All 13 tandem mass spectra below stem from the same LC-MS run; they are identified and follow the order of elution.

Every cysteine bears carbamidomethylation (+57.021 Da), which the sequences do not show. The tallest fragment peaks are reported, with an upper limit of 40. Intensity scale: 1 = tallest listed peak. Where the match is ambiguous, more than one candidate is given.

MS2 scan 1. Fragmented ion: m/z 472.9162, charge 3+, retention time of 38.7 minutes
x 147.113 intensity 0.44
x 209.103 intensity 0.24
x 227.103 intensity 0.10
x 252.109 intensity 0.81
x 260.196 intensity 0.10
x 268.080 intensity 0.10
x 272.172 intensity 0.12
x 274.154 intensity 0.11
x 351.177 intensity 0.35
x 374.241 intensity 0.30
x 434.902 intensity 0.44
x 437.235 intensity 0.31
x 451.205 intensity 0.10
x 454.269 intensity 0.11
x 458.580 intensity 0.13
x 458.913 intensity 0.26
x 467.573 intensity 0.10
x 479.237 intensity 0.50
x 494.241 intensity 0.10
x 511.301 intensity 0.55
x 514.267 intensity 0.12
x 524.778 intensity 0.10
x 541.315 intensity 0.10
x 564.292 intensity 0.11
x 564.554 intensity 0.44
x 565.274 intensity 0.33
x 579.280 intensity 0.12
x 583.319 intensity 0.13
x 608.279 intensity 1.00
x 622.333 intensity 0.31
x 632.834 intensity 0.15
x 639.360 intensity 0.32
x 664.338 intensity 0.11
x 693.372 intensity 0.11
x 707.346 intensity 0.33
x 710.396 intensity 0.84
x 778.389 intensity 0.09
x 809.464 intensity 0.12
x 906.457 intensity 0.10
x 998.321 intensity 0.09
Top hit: [+43.0058]-AHVQEVAQHNLK
Match probability: 99%
Theoretical neutral mass: 1415.7270 Da
Observed mass: 1415.727 Da
Peak labels: y1 147.113; b2 252.109; y2 260.196; b3 351.177; y3 374.241; y11^3 434.902; internal-AQHN 451.205; b4 479.237; y4 511.301; y9-H2O^2 524.778; b10^2 579.280; y10^2 583.319; b5 608.279; y5-NH3 622.333; y5 639.360; y6-NH3 693.372; b6 707.346; y6 710.396; b7 778.389; y7 809.464; b8 906.457

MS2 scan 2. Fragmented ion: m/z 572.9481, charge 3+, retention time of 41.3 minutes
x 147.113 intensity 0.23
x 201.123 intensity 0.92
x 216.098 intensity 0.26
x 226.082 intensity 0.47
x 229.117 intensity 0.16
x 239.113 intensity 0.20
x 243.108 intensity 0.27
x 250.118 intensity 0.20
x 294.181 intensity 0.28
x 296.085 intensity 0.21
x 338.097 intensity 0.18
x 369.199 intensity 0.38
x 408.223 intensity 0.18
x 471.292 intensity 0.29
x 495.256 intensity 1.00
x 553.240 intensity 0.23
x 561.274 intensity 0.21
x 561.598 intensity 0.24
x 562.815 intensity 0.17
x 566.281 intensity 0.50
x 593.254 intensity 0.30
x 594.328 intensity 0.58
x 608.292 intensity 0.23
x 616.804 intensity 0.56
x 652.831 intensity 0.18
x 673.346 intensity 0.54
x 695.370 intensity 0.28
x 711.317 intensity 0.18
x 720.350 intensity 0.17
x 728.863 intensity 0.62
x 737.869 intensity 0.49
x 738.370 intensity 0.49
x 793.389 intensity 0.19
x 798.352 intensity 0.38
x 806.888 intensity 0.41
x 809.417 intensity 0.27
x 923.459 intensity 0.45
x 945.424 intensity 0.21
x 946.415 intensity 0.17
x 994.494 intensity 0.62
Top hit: NQQ[+0.9840]ITHANNTVSNFK
Match probability: 99%
Theoretical neutral mass: 1715.8227 Da
Observed mass: 1715.822 Da
Peak labels: y1 147.113; internal-TV 201.123; internal-NT 216.098; b2-NH3 226.082; internal-TH 239.113; b2 243.108; y2 294.181; y3 408.223; y4 495.256; y10^2 566.281; y5 594.328; y11-NH3^2 608.292; y11^2 616.804; y12^2 673.346; y6 695.370; y13-H2O^2 728.863; y13^2 737.869; y13^2 M+1 738.370; y14-NH3^2 793.389; y7 809.417; y8 923.459; y9 994.494

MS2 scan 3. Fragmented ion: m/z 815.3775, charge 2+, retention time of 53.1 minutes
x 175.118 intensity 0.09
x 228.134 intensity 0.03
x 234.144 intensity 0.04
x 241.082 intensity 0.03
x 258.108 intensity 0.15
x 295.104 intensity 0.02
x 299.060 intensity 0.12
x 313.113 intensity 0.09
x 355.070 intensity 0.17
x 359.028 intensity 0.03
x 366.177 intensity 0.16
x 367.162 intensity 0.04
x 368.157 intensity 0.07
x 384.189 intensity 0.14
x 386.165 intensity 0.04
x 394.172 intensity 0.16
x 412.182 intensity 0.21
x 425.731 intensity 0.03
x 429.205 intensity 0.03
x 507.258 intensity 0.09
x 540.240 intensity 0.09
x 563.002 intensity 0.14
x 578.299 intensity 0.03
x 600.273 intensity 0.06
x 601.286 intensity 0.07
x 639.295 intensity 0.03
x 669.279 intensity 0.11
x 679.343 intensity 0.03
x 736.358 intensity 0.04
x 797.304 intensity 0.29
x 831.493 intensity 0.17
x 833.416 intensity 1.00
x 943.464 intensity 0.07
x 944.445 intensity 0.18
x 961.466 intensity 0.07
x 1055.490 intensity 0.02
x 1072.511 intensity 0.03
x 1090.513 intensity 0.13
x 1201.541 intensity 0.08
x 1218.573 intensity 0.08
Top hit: [-17.0265]-QNSVQEQPGTACLSK
Match probability: 99%
Theoretical neutral mass: 1628.7464 Da
Observed mass: 1628.740 Da
Peak labels: internal-VQ 228.134; y2 234.144; internal-QE 258.108; b3-H2O 295.104; b3 313.113; internal-QEQ-H2O 368.157; a4 384.189; internal-QEQ 386.165; b4-H2O 394.172; b4 412.182; internal-NSVQ 429.205; y4 507.258; b5 540.240; y5 578.299; b6 669.279; y6 679.343; y7 736.358; y8 833.416; y9-H2O 943.464; y9-NH3 944.445; y9 961.466; y10-H2O 1072.511; y10 1090.513; y11-NH3 1201.541; y11 1218.573

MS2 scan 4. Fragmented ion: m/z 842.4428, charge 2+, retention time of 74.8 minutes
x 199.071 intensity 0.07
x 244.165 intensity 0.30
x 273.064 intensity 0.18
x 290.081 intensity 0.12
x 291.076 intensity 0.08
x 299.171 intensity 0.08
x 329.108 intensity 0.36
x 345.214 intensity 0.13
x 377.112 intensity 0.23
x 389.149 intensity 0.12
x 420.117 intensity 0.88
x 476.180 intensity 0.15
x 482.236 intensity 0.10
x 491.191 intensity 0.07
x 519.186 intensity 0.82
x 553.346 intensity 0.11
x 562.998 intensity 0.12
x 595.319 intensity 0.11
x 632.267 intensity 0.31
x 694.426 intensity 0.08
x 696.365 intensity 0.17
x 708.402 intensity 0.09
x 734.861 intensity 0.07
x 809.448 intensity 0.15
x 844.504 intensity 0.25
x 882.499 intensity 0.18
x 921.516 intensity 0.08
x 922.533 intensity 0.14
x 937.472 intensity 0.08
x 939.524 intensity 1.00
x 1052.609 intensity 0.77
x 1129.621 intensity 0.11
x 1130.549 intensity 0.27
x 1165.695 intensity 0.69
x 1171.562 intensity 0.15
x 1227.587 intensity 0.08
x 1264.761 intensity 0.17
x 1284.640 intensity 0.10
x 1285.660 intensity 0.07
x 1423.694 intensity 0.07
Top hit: [+43.0058]-SCEVIIGSTHVLTPK
Match probability: 99%
Theoretical neutral mass: 1682.8662 Da
Observed mass: 1682.871 Da
Peak labels: y2 244.165; b2-H2O 273.064; internal-CE 290.081; b2 291.076; y3 345.214; internal-CEV 389.149; b3 420.117; a4 491.191; b4 519.186; b5 632.267; y6 694.426; y8 882.499; y9-H2O 921.516; y9 939.524; y10 1052.609; y11 1165.695; y12 1264.761

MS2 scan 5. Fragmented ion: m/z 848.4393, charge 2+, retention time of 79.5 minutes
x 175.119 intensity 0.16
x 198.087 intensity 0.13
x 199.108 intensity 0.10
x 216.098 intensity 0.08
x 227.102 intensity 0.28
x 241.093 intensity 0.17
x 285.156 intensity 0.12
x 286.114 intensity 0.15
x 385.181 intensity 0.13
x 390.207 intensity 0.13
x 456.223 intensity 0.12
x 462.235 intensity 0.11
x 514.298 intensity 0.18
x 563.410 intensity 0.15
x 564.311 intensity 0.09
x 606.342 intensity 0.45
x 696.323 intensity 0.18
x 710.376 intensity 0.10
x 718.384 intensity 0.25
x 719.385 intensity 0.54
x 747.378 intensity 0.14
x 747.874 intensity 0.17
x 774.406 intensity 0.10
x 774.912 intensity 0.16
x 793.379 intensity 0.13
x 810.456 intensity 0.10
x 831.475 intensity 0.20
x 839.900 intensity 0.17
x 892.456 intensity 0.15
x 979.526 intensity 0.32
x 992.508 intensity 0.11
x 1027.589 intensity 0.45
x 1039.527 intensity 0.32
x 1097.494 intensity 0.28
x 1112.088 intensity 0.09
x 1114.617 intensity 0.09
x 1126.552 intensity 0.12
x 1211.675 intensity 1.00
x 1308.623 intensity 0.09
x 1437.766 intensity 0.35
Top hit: [+43.0058]-SQPEPSPVLSQLSQR
Match probability: 99%
Theoretical neutral mass: 1694.8588 Da
Observed mass: 1694.864 Da
Peak labels: y1 175.119; internal-SQ-H2O 198.087; internal-PE-CO 199.108; internal-SQ 216.098; internal-PE 227.102; b2-H2O 241.093; y3 390.207; y9^2 514.298; y11^2 606.342; y13-H2O^2 710.376; y6 718.384; y13^2 719.385; y14-H2O^2 774.406; y14-NH3^2 774.912; y7 831.475; y9 1027.589; y10 1114.617; y11 1211.675; y13 1437.766

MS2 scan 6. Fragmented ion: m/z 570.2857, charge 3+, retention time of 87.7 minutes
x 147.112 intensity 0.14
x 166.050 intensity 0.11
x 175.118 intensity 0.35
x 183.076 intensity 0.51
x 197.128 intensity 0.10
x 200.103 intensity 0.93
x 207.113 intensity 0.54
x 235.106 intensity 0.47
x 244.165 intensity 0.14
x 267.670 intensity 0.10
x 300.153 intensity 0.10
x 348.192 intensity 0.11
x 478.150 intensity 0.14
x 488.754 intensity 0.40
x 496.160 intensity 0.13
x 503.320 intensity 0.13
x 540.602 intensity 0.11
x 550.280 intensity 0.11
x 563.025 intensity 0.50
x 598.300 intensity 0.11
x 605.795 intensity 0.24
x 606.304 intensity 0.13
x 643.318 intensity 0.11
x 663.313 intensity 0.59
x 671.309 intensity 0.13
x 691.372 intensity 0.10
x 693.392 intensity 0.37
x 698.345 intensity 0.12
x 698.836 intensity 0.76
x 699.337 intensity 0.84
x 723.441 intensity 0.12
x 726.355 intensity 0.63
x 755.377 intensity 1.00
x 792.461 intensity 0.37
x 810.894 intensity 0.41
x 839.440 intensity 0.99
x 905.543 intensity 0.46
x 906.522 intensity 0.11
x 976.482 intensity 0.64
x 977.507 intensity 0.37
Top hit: AQLADSFHLQQ[+0.9840]FFR
Match probability: 85%
Other possibilities: AQLADSFHLQ[+0.9840]QFFR, probability 10%
Same sequence; the site is what is uncertain.
Theoretical neutral mass: 1707.8369 Da
Observed mass: 1707.835 Da
Peak labels, assuming the first: y1 175.118; b2-NH3 183.076; b2 200.103; internal-SF-CO 207.113; internal-SF 235.106; internal-LAD 300.153; y7^2 488.754; y4 598.300; y10^2 663.313; y11^2 698.836; y11^2 M+1 699.337; y5 726.355; y12^2 755.377; y13-NH3^2 810.894; y6 839.440

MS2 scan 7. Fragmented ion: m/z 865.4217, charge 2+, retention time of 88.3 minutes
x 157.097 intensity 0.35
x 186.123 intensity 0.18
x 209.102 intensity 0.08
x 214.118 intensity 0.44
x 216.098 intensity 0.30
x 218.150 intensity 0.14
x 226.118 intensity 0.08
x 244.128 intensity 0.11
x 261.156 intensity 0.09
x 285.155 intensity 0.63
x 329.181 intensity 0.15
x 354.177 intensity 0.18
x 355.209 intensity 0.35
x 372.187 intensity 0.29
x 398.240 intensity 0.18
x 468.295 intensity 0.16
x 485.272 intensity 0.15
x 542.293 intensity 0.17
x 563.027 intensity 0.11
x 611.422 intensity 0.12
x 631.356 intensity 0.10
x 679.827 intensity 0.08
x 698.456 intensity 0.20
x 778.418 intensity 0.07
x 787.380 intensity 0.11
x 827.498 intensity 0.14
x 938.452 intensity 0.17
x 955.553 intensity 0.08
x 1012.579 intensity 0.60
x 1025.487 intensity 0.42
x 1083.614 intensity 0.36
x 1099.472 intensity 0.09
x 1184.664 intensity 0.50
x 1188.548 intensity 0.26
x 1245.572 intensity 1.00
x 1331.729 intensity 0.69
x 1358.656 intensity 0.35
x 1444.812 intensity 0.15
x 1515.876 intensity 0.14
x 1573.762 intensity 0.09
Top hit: [+43.0058]-ISQLGYSCFYIHAK
Match probability: 99%
Theoretical neutral mass: 1728.8294 Da
Observed mass: 1728.829 Da
Peak labels: b1 157.097; internal-HA 209.102; internal-SQ 216.098; y2 218.150; b2-H2O 226.118; b2 244.128; internal-SQL 329.181; b3-H2O 354.177; y3 355.209; b3 372.187; y4 468.295; b4 485.272; b5 542.293; y5 631.356; y11^2 679.827; y6 778.418; y13^2 787.380; y7 938.452; y8 1025.487; y9 1188.548; y10 1245.572; y11 1358.656
Apparently also in the isolation window: NVAIFTAGQESPIILR, charge 2, m/z 864.99; its peaks: b2 214.118; b3 285.155; b4 398.240; y5 611.422; y6 698.456; y7 827.498; y8 955.553; y9 1012.579; y10 1083.614; y11 1184.664; y12 1331.729; y13 1444.812

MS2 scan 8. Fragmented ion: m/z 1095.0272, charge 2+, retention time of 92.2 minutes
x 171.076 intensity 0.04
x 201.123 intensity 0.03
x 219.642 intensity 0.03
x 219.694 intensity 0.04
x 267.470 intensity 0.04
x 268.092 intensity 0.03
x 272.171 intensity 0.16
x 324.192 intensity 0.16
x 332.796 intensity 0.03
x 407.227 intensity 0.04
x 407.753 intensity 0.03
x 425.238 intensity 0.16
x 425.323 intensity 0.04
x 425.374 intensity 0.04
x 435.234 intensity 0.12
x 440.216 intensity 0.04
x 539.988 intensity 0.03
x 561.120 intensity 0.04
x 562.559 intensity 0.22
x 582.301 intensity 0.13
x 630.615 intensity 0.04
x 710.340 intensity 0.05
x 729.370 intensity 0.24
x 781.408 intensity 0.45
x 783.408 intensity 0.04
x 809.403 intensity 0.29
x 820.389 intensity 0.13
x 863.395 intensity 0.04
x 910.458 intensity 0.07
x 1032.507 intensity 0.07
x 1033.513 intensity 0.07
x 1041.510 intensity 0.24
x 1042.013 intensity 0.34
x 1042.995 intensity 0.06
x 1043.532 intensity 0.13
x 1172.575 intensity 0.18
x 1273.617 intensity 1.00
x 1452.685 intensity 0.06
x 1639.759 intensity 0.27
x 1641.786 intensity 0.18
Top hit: [+42.0106]-QLVTSMDVTETNVFFYPR
Match probability: 90%
Theoretical neutral mass: 2188.0511 Da
Observed mass: 2188.040 Da
Peak labels: b1 171.076; y2 272.171; y3 435.234; y4 582.301; y5 729.370; y8 1043.532; y9 1172.575; y10 1273.617

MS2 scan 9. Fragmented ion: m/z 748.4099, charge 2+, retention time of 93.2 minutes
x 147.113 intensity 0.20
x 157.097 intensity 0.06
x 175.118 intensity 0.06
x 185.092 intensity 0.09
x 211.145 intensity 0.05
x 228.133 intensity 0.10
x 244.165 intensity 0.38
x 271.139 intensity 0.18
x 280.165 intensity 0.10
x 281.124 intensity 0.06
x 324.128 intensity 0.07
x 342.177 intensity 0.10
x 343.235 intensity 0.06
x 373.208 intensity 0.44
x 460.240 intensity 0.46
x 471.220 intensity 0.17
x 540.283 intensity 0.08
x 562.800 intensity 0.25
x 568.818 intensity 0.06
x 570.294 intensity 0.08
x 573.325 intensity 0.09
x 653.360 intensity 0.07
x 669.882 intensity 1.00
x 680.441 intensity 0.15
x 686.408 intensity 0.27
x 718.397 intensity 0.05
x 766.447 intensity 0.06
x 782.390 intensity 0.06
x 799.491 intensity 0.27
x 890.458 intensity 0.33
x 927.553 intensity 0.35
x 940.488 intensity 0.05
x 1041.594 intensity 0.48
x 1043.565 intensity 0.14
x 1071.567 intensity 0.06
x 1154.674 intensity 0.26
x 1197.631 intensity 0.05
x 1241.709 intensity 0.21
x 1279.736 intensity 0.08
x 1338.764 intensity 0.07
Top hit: [+43.0058]-NPSINQILLSPEK
Match probability: 99%
Theoretical neutral mass: 1494.8042 Da
Observed mass: 1494.805 Da
Peak labels: y1 147.113; internal-PS-CO 157.097; internal-PS 185.092; internal-IN 228.133; b3-H2O 324.128; y3 373.208; y4 460.240; y5 573.325; internal-PSINQI 653.360; y12^2 669.882; y6 686.408; y7 799.491; y8 927.553; y9 1041.594; y10 1154.674; y11 1241.709; y12 1338.764

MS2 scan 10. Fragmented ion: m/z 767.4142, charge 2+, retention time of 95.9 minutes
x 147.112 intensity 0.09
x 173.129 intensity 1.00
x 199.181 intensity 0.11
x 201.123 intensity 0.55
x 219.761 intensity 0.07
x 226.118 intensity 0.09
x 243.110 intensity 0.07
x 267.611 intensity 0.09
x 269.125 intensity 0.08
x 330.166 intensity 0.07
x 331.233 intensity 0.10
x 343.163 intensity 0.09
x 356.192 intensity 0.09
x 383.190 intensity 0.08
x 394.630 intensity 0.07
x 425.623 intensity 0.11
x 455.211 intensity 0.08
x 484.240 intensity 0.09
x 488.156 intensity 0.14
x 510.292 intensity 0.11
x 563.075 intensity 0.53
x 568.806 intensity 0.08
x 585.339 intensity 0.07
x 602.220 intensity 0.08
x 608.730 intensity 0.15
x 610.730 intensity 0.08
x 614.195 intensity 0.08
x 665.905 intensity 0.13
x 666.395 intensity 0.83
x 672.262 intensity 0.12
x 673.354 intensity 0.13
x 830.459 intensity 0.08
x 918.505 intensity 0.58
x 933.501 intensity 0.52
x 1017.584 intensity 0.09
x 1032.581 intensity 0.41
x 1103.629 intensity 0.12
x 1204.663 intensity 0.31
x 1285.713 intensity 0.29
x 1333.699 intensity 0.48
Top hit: TVQ[+0.9840]TAVFLYSLYK
Match probability: 99%
Theoretical neutral mass: 1532.8126 Da
Observed mass: 1532.814 Da
Peak labels: y1 147.112; a2 173.129; b2 201.123; b3 330.166; b5-H2O 484.240; y4 510.292; y5 673.354; y7 933.501; y8 1032.581; y10 1204.663; y11 1333.699

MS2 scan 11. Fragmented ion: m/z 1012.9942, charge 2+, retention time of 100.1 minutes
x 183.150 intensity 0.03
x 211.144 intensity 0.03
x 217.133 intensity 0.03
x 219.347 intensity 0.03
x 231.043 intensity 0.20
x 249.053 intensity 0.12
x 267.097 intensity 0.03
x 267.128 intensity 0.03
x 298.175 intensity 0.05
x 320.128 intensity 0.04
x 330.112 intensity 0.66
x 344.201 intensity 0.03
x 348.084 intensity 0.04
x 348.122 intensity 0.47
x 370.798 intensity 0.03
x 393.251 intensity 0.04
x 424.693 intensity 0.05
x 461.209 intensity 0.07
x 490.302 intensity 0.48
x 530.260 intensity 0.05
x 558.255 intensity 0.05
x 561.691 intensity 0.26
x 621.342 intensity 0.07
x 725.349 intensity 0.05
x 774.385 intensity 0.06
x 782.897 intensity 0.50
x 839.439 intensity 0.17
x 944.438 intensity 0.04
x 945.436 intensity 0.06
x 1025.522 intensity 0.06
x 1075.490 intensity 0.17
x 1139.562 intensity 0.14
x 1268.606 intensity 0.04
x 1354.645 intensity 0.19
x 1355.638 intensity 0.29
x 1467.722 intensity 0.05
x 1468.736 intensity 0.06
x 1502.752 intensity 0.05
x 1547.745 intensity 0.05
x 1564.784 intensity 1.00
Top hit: CSVLPLSQNQEFMPFVK picked at isotope +1
Match probability: 85%
Theoretical neutral mass: 2022.9907 Da
Observed mass: 2023.974 Da (M+1 peak)
Peak labels: internal-LP-CO 183.150; internal-LP 211.144; internal-PLS 298.175; y3 393.251; y4 490.302; y5 621.342; y13-NH3^2 774.385; y13^2 782.897; y14^2 839.439; y8 1025.522; y9 1139.562; y11 1354.645; y11 M+1 1355.638; y12 1467.722; y12 M+1 1468.736; y13-NH3 1547.745; y13 1564.784

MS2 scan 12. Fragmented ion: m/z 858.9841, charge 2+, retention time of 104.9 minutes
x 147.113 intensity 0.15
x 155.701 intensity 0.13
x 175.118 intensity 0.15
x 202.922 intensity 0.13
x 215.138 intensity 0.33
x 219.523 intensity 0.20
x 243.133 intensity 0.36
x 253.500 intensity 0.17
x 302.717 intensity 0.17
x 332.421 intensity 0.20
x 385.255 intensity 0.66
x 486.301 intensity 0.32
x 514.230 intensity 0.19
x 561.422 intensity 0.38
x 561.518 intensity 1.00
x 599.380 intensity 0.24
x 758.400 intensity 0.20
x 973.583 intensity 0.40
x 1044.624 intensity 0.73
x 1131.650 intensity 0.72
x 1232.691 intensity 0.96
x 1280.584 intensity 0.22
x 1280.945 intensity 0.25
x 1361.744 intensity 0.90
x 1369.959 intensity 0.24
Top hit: ELIQ[+0.9840]TSALNFLTPLR
Match probability: 90%
Other possibilities: ELIQTSALNFLTPLR picked at isotope +1, probability 5%
A deamidated peptide is hard to tell from a heavier isotope of the unmodified one.
Theoretical neutral mass: 1715.9458 Da
Observed mass: 1715.954 Da
Peak labels, assuming the first: y1 175.118; a2 215.138; b2 243.133; y3 385.255; y4 486.301; y5 599.380; y8 973.583; y9 1044.624; y10 1131.650; y11 1232.691; y12 1361.744

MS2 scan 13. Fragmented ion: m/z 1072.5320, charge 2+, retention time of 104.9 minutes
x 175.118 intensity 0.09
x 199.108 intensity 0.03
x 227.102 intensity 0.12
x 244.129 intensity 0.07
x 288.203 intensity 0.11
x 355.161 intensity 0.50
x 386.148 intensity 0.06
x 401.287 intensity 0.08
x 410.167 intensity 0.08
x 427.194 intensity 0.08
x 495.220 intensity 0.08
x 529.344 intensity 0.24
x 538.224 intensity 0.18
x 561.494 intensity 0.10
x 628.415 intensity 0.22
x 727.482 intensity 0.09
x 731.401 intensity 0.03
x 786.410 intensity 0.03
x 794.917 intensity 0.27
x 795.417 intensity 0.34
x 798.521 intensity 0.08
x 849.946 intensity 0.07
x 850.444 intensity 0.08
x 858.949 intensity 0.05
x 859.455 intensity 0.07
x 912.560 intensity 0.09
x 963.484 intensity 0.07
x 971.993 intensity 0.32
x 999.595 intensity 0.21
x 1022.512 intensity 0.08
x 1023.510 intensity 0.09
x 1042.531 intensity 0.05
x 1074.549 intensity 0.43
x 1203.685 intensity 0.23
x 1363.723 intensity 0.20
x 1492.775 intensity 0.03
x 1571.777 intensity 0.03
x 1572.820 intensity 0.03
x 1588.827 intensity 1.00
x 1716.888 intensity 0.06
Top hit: [+43.0058]-GTPEQPQCGFSNAVVQILR
Match probability: 99%
Theoretical neutral mass: 2143.0480 Da
Observed mass: 2143.049 Da
Peak labels: y1 175.118; internal-TP 199.108; internal-PE 227.102; y2 288.203; internal-PEQ 355.161; internal-PQC 386.148; y3 401.287; b4-H2O 410.167; y4 529.344; b5-H2O 538.224; y5 628.415; y6 727.482; y14-NH3^2 786.410; y14^2 794.917; y14^2 M+1 795.417; y7 798.521; y15-H2O^2 849.946; y15-H2O^2 M+1 850.444; y15^2 858.949; y15^2 M+1 859.455; y8 912.560; y17-NH3^2 963.484; y17^2 971.993; y9 999.595; y18^2 1022.512; y11 1203.685; y12 1363.723; y14 1588.827; y15 1716.888

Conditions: Organism of origin: Homo sapiens. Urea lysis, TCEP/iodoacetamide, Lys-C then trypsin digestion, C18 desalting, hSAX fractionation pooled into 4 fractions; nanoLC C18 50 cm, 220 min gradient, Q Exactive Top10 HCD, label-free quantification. Experimental condition: strain: NB4; material: cells; medium: RPMI-1640; method: label-free nanoLC-MS/MS, Q Exactive, Top10 HCD. The peptides result from digestion with trypsin. The data were collected using HCD fragmentation.